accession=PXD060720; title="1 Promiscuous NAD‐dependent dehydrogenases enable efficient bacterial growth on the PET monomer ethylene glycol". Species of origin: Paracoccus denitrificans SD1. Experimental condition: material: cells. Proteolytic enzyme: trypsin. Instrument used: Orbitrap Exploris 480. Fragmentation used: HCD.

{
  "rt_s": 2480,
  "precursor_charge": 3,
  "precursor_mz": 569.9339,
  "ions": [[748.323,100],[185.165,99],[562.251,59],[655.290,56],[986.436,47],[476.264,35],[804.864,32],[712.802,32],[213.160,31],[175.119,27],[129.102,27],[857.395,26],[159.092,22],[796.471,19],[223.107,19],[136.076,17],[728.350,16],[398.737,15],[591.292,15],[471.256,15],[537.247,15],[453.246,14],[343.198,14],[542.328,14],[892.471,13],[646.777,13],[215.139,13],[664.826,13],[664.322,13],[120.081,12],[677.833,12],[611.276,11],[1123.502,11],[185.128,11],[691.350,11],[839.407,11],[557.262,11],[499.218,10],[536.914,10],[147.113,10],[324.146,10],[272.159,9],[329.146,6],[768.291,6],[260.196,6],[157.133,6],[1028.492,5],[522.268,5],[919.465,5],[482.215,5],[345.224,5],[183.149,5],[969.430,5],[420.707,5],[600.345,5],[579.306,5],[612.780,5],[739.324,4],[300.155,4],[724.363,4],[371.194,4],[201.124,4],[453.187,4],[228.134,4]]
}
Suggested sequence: VLADWHEEHDGMLR
Estimated confidence: firm, 99%
Next best: none found
Chemical formula: C74H110N22O23S
Precursor mass error: -2.1 ppm
Cleavages seen: 11 of 13
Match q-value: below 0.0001
Residues whose order the peaks leave open: G11-L13
Fragment assignments: 157.133 (int. LA-CO), 159.092 (Imm-W), 175.119 (y1+), 185.128 (int. LA), 185.165 (a2+), 213.160 (b2+), 300.155 (int. LAD), 324.146 (int. WH), 453.187 (int. WHE), 476.264 (y4+), 499.218 (y12+++), 536.914 (y13+++), 537.247 (y13+++ isotope), 562.251 (y9++), 591.292 (y5+), 646.777 (y10-NH3++), 655.290 (y10++), 712.802 (y11++), 728.350 (y6+), 739.324 (y12-H2O++), 748.323 (y12++), 804.864 (y13++), 857.395 (y7+), 986.436 (y8+), 1123.502 (y9+)